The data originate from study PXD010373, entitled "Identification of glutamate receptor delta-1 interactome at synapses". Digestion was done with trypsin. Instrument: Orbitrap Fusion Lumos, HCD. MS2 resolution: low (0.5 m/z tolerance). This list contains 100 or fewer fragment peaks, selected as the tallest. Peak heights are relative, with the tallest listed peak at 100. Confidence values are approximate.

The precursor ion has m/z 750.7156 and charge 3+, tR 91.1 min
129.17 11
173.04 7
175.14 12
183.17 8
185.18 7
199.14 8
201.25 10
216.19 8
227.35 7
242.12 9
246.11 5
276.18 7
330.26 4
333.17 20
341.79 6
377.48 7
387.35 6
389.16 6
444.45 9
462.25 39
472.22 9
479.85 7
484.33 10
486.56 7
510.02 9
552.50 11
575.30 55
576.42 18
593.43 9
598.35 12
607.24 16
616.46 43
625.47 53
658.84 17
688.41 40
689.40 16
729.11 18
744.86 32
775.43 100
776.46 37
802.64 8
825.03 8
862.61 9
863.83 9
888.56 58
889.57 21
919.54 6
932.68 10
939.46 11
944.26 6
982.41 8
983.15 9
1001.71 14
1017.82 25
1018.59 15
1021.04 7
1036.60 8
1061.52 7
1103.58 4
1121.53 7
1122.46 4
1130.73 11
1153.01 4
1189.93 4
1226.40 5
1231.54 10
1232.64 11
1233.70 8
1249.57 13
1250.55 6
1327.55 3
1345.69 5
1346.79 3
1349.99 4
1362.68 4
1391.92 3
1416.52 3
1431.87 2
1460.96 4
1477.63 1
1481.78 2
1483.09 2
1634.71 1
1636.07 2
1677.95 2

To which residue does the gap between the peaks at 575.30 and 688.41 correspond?
Difference 113.11, in line with leucine or isoleucine (L/I) (residue mass 113.08).

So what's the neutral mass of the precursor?
Mass (neutral) 2249.125 Da, computed as (m/z − 1.00728) × 3.

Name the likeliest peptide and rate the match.
QSSGEKLMDGSEILSLLESAR
Conf.: 0.99

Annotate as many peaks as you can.
775.43  y7
888.56  y8
575.30  y5
625.47  b12++
616.46  b12-H2O++
688.41  y6
462.25  y4
776.46  y7 13C
744.86  p-H2O+++
1017.82  y19++
889.57  y8 13C
333.17  y3
576.42  y5 13C
689.40  y6 13C
1001.71  y9
1249.57  b12
175.14  y1
1130.73  y10
1231.54  b12-H2O
472.22  b5-NH3
199.14  b2-NH3
216.19  b2
1061.52  y20++
1250.55  b12 13C
246.11  y2
1345.69  b13-NH3
1362.68  b13
1346.79  b13-NH3 13C

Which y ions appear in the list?
y1, y2, y3, y4, y5, y6, y7, y8, y9, y10, y19 and y20.

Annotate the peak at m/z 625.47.
Peak m/z 625.47 -> b12++: the first 12 residues (QSSGEKLMDGSE), charge 2+.